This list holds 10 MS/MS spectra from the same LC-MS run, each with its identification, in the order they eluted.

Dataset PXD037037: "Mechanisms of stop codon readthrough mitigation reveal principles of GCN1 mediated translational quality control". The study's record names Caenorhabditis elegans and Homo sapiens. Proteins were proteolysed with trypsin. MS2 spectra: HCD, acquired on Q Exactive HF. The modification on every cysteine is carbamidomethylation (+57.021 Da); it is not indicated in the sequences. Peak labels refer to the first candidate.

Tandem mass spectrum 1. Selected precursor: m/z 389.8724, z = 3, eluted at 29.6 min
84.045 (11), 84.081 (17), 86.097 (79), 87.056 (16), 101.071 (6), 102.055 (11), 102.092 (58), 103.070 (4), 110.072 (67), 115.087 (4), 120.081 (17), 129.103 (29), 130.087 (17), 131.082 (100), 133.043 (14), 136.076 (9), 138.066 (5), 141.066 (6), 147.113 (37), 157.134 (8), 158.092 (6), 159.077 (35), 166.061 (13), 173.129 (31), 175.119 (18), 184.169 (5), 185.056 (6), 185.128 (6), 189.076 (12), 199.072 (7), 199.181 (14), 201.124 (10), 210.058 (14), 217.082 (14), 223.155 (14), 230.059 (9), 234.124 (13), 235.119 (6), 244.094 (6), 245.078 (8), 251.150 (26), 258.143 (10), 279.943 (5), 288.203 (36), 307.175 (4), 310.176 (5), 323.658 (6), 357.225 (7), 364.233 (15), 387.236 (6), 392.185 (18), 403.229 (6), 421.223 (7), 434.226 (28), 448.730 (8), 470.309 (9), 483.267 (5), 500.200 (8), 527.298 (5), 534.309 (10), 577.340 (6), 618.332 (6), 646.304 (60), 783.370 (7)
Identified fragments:
m/z 84.045: Imm-E-H2O
m/z 84.081: Imm-K-NH3
m/z 86.097: Imm-L/I
m/z 102.055: Imm-E
m/z 110.072: Imm-H
m/z 129.103: y1-H2O
m/z 130.087: y1-NH3
m/z 131.082: a2
m/z 141.066: b2-H2O
m/z 147.113: y1
m/z 157.134: internal AI-CO
m/z 159.077: b2
m/z 185.128: internal AI
m/z 199.072: internal DT-H2O
m/z 217.082: internal DT
m/z 223.155: internal LH-CO
m/z 235.119: internal HP
m/z 251.150: internal LH
m/z 258.143: y2-H2O
m/z 310.176: b6++
m/z 323.658: y6++
m/z 364.233: internal ILH
m/z 392.185: y7++
m/z 434.226: y4
m/z 448.730: y8++
m/z 500.200: internal PDTGE
m/z 646.304: y6
m/z 783.370: y7
Putative IDs:
1. SAILHPDTGEK (99%)
Error: +1.9 ppm; Share of listed intensity explained: 61%

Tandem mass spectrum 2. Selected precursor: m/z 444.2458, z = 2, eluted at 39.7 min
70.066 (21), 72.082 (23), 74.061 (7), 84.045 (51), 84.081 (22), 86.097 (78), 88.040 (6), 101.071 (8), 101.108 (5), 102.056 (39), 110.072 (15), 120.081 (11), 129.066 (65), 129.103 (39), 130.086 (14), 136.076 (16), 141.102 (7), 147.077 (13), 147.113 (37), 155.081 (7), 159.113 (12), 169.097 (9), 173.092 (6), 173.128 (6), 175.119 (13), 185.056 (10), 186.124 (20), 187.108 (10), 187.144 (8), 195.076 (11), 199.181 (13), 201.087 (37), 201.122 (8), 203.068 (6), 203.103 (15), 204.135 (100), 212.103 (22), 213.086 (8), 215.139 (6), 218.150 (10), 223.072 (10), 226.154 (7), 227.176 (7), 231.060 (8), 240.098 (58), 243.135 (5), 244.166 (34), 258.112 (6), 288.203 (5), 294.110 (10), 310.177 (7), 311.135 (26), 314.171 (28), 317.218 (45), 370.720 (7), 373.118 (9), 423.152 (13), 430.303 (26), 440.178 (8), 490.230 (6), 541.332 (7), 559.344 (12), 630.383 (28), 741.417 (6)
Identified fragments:
m/z 84.045: Imm-E-H2O
m/z 84.081: Imm-K-NH3
m/z 86.097: Imm-L/I
m/z 101.071: Imm-Q
m/z 101.108: Imm-K
m/z 102.056: a1
m/z 129.103: y1-H2O
m/z 130.086: y1-NH3
m/z 147.113: y1
m/z 173.092: internal AE-CO
m/z 186.124: y2-H2O
m/z 187.108: y2-NH3
m/z 199.181: internal LL-CO
m/z 201.087: internal AE
m/z 204.135: y2
m/z 215.139: internal EL-CO
m/z 227.176: internal LL
m/z 240.098: b2-H2O
m/z 243.135: internal EL
m/z 258.112: b2
m/z 311.135: b3-H2O
m/z 314.171: internal AEL
m/z 317.218: y3
m/z 370.720: y7-H2O++
m/z 430.303: y4
m/z 440.178: b4-H2O
m/z 541.332: y5-H2O
m/z 559.344: y5
m/z 630.383: y6
m/z 741.417: y7-NH3
Putative IDs:
1. EQAELLGK (99%)
Error: +1.2 ppm; Share of listed intensity explained: 63%

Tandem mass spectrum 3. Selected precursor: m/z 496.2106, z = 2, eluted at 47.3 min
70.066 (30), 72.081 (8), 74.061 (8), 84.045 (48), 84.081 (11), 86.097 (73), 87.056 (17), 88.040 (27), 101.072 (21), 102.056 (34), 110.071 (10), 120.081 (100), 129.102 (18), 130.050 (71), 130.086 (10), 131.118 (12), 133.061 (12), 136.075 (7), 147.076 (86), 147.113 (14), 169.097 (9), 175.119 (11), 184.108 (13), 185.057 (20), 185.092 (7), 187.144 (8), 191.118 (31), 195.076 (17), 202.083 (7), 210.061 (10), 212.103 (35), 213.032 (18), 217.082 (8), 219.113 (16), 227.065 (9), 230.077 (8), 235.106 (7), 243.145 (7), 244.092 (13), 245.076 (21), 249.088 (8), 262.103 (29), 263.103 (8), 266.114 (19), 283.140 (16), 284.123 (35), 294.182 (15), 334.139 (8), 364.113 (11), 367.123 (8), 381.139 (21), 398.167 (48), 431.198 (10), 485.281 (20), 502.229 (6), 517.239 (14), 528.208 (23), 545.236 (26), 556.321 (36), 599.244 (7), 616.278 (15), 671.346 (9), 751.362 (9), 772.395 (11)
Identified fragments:
m/z 70.066: Imm-P
m/z 84.045: Imm-Q-NH3
m/z 87.056: a1
m/z 88.040: Imm-D
m/z 101.072: Imm-Q
m/z 120.081: Imm-F
m/z 130.050: y1-NH3
m/z 147.076: y1
m/z 169.097: internal PA
m/z 184.108: a2
m/z 191.118: internal FA-CO
m/z 195.076: b2-NH3
m/z 202.083: internal ND-CO
m/z 212.103: b2
m/z 219.113: internal FA
m/z 230.077: internal ND
m/z 235.106: internal DF-CO
m/z 244.092: y2-H2O
m/z 245.076: y2-NH3
m/z 262.103: y2
m/z 263.103: internal DF
m/z 266.114: b3-NH3
m/z 283.140: b3
m/z 284.123: internal PAD
m/z 334.139: internal ADF
m/z 381.139: b4-NH3
m/z 398.167: b4
m/z 502.229: internal PADFA
m/z 517.239: a5
m/z 528.208: b5-NH3
m/z 545.236: b5
m/z 599.244: b6-NH3
m/z 616.278: b6
Putative IDs:
1. NPADFANDQ (99%)
Error: +2.4 ppm; Share of listed intensity explained: 65%

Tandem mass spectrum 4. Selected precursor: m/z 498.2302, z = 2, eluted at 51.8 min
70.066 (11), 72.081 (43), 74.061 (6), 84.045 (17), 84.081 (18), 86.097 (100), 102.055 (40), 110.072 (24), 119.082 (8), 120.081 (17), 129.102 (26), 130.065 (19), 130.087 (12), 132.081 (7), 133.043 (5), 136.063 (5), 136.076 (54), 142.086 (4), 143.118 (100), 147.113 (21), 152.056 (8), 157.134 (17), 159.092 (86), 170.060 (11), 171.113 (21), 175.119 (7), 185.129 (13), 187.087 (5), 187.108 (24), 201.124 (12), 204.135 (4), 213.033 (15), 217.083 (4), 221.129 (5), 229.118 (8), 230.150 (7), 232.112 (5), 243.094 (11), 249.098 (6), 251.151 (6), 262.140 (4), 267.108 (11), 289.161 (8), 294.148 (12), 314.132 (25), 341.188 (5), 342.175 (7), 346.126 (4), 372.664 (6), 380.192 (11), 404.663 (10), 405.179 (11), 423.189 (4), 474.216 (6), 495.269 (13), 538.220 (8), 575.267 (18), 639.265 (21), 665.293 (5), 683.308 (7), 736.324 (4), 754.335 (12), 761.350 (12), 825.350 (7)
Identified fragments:
m/z 74.061: Imm-T
m/z 84.045: Imm-E-H2O
m/z 84.081: Imm-K-NH3
m/z 86.097: Imm-L/I
m/z 102.055: Imm-E
m/z 129.102: y1-H2O
m/z 130.087: y1-NH3
m/z 143.118: a2
m/z 147.113: y1
m/z 159.092: Imm-W
m/z 171.113: b2
m/z 230.150: y2-CH4SO
m/z 294.148: y2
m/z 346.126: internal TDE
m/z 404.663: y6-NH3++
m/z 405.179: y3-H2O
m/z 423.189: y3
m/z 474.216: y4-CH4SO
m/z 538.220: y4
m/z 575.267: y5-CH4SO
m/z 639.265: y5
m/z 761.350: y6-CH4SO
m/z 825.350: y6
Putative IDs:
1. GLWTDEM[Oxidation]K (99%)
Error: +2.9 ppm; Share of listed intensity explained: 54%

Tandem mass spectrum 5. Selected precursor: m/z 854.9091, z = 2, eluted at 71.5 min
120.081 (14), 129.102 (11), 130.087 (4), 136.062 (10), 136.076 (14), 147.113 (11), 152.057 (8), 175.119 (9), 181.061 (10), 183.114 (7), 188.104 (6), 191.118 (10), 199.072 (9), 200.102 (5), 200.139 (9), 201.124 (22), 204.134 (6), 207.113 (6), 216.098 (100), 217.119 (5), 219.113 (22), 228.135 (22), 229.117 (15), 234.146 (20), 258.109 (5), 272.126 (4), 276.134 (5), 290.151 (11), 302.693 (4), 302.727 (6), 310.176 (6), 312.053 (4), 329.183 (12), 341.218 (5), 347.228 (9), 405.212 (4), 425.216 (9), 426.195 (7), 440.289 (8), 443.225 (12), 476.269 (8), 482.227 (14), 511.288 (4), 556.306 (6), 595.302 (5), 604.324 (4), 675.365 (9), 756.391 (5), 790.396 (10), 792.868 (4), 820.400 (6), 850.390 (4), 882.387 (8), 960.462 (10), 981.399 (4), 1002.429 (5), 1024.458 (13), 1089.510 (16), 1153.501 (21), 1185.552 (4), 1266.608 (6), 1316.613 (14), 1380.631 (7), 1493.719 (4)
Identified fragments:
m/z 129.102: y1-H2O
m/z 130.087: y1-NH3
m/z 147.113: y1
m/z 183.114: internal IS-H2O
m/z 188.104: a2
m/z 199.072: b2-NH3
m/z 200.102: internal AQ
m/z 200.139: internal IN-CO
m/z 201.124: internal IS
m/z 216.098: b2
m/z 217.119: y2-NH3
m/z 228.135: internal IN
m/z 234.146: y2
m/z 258.109: internal QE
m/z 329.183: b3
m/z 341.218: internal INI
m/z 347.228: y3
m/z 425.216: b4-H2O
m/z 426.195: b4-NH3
m/z 443.225: b4
m/z 476.269: y4
m/z 556.306: b5
m/z 604.324: y5
m/z 675.365: y6
m/z 790.396: y7
m/z 960.462: y9-CH4SO
m/z 1024.458: y9
m/z 1089.510: y10-CH4SO
m/z 1153.501: y10
m/z 1266.608: y11
m/z 1380.631: y12
m/z 1493.719: y13
Putative IDs:
1. SQINIESM[Oxidation]DAQEISK (99%)
Error: +3.0 ppm; Share of listed intensity explained: 62%

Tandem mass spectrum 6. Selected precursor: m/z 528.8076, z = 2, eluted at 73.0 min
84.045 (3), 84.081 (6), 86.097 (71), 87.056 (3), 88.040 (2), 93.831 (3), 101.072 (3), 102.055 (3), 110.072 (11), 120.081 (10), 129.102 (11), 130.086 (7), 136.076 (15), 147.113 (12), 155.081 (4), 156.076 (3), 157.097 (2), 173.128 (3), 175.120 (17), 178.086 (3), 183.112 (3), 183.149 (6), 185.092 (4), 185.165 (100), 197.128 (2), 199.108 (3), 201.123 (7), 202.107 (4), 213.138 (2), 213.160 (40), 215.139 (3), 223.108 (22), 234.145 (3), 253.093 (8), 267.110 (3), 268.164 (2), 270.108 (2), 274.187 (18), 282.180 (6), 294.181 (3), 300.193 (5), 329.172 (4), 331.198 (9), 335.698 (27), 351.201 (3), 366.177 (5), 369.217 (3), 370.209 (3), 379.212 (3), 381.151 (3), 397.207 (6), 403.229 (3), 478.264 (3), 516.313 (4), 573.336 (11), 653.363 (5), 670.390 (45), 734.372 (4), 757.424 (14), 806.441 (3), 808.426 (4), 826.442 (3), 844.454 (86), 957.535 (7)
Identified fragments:
m/z 84.045: Imm-E-H2O
m/z 86.097: Imm-L/I
m/z 102.055: Imm-E
m/z 155.081: internal PG
m/z 157.097: internal SP-CO
m/z 173.128: internal LS-CO
m/z 175.120: y1
m/z 183.112: internal LS-H2O
m/z 185.092: internal SP
m/z 185.165: a2
m/z 201.123: internal LS
m/z 213.160: b2
m/z 268.164: internal PGL
m/z 274.187: y2
m/z 282.180: b3-H2O
m/z 300.193: b3
m/z 335.698: y6++
m/z 369.217: b4-H2O
m/z 370.209: y7-H2O++
m/z 379.212: y7++
m/z 397.207: internal PGLE
m/z 403.229: y3
m/z 516.313: y4
m/z 573.336: y5
m/z 653.363: y6-NH3
m/z 670.390: y6
m/z 757.424: y7
m/z 826.442: y8-H2O
m/z 844.454: y8
m/z 957.535: y9
Putative IDs:
1. VLSSPGLEVR (99%)
Error: +3.0 ppm; Share of listed intensity explained: 73%

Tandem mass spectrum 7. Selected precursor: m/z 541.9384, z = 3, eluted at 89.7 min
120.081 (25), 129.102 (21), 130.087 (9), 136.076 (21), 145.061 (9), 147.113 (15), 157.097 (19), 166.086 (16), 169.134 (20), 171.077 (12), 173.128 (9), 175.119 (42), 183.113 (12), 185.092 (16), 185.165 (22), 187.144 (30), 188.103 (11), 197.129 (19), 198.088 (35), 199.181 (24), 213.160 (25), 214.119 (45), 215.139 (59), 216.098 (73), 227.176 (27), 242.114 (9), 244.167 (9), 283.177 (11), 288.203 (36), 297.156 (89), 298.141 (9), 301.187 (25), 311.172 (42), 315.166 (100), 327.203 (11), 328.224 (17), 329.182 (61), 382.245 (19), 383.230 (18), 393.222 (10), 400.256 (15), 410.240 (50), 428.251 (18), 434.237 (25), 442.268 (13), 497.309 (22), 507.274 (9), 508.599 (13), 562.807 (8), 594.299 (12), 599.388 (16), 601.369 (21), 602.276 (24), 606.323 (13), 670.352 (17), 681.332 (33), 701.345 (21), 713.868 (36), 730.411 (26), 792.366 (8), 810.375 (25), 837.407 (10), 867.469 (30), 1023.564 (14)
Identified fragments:
m/z 120.081: Imm-F
m/z 175.119: y1
m/z 183.113: b2-CH4SO
m/z 393.222: y3
m/z 594.299: y5
m/z 602.276: b5
m/z 681.332: y6
m/z 701.345: b6
m/z 792.366: y7-H2O
m/z 810.375: y7
Putative IDs:
1. VM[Oxidation]HFAVIESSNFAR (90%)
Error: +3.6 ppm; Share of listed intensity explained: 14%

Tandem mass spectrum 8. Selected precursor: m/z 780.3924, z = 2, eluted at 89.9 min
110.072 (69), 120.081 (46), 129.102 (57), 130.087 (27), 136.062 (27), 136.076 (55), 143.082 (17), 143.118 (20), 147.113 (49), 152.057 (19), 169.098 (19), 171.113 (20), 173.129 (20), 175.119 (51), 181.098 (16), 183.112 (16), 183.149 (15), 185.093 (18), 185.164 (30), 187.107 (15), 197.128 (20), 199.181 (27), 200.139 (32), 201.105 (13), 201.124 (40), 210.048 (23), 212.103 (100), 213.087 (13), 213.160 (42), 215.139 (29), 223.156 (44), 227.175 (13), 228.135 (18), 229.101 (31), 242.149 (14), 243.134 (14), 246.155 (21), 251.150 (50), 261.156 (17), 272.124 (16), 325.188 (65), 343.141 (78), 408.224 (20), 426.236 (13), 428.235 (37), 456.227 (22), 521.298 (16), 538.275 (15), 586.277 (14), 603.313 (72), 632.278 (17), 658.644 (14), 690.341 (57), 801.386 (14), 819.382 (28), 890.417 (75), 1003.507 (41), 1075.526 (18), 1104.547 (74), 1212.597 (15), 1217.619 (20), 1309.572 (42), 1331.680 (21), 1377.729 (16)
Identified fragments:
m/z 129.102: y1-H2O
m/z 130.087: y1-NH3
m/z 147.113: y1
m/z 201.105: a2
m/z 229.101: b2
m/z 261.156: y2
m/z 272.124: internal SPS
m/z 325.188: internal PNI
m/z 343.141: b3
m/z 426.236: internal PNIT
m/z 428.235: a4
m/z 456.227: b4
m/z 586.277: y6-NH3
m/z 603.313: y6
m/z 690.341: y7
m/z 819.382: y8
m/z 890.417: y9
m/z 1003.507: y10
m/z 1104.547: y11
m/z 1217.619: y12
m/z 1331.680: y13
Putative IDs:
1. MPNITLAESPSGTNK (99%)
Error: +2.7 ppm; Share of listed intensity explained: 42%

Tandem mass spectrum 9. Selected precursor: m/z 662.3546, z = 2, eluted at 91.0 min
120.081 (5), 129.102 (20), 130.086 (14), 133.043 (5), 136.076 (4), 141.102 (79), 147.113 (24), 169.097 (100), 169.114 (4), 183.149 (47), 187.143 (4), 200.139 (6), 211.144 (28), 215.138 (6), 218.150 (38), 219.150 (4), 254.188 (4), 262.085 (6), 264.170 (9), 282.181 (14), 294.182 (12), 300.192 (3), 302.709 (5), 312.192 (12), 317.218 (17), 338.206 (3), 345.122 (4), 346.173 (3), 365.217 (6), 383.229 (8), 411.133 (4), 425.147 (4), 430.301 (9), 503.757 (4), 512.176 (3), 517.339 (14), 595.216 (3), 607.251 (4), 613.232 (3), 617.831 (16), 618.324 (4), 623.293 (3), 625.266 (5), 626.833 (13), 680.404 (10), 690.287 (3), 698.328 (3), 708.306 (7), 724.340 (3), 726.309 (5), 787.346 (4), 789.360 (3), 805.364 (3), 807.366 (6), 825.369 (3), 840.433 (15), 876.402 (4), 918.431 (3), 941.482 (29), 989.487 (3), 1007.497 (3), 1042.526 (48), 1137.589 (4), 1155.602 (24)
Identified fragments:
m/z 129.102: y1-H2O
m/z 130.086: y1-NH3
m/z 133.043: Imm-C(cam)
m/z 136.076: Imm-Y
m/z 141.102: a2
m/z 147.113: y1
m/z 169.097: b2
m/z 183.149: internal PL-CO
m/z 187.143: internal LT-CO
m/z 200.139: y2-H2O
m/z 211.144: internal PL
m/z 215.138: internal LT
m/z 218.150: y2
m/z 254.188: a3
m/z 262.085: internal TC
m/z 264.170: b3-H2O
m/z 282.181: b3
m/z 294.182: internal PLT-H2O
m/z 300.192: y3-NH3
m/z 312.192: internal PLT
m/z 317.218: y3
m/z 365.217: b4-H2O
m/z 383.229: b4
m/z 411.133: internal CYS
m/z 425.147: internal TCY
m/z 430.301: y4
m/z 517.339: y5
m/z 617.831: y11-H2O++
m/z 618.324: y11-NH3++
m/z 626.833: y11++
m/z 680.404: y6
m/z 789.360: b7-H2O
m/z 807.366: b7
m/z 840.433: y7
m/z 876.402: b8-H2O
m/z 941.482: y8
m/z 989.487: b9-H2O
m/z 1007.497: b9
m/z 1042.526: y9
m/z 1137.589: y10-H2O
m/z 1155.602: y10
Putative IDs:
1. APLTTCYSLVAK (99%)
Error: +3.2 ppm; Share of listed intensity explained: 89%

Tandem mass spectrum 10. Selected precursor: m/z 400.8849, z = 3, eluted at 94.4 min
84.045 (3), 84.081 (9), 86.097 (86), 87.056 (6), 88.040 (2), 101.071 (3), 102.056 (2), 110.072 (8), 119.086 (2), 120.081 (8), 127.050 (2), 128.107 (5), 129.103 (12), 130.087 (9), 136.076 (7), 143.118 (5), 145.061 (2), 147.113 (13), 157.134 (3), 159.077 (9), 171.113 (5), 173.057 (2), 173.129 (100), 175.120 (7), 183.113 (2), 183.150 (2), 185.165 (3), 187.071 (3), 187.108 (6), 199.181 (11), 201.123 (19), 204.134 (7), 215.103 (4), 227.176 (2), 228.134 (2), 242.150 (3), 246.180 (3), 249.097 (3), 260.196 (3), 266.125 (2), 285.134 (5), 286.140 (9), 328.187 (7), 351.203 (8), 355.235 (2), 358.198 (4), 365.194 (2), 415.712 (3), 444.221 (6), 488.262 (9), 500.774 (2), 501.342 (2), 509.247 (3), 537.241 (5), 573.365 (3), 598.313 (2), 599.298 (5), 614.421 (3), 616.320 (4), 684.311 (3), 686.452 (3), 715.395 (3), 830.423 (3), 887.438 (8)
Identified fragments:
m/z 84.045: Imm-Q-NH3
m/z 84.081: Imm-K-NH3
m/z 86.097: Imm-L/I
m/z 88.040: Imm-D
m/z 101.071: Imm-Q
m/z 110.072: Imm-H
m/z 120.081: Imm-F
m/z 129.103: y1-H2O
m/z 130.087: y1-NH3
m/z 143.118: internal LG-CO
m/z 145.061: internal GD-CO
m/z 147.113: y1
m/z 171.113: internal LG
m/z 173.057: internal GD
m/z 173.129: a2
m/z 183.113: b2-H2O
m/z 187.108: y2-NH3
m/z 199.181: internal LL-CO
m/z 201.123: b2
m/z 204.134: y2
m/z 215.103: internal DV
m/z 227.176: internal LL
m/z 228.134: internal VQ
m/z 266.125: internal QH
m/z 285.134: internal HF
m/z 286.140: internal LGD
m/z 351.203: y3
m/z 358.198: y6++
m/z 365.194: internal VQH
m/z 415.712: y7++
m/z 444.221: y8++
m/z 488.262: y4
m/z 599.298: y5-NH3
m/z 616.320: y5
m/z 715.395: y6
m/z 830.423: y7
m/z 887.438: y8
Putative IDs:
1. SLLGDVQHFGK (99%)
Error: +2.5 ppm; Share of listed intensity explained: 80%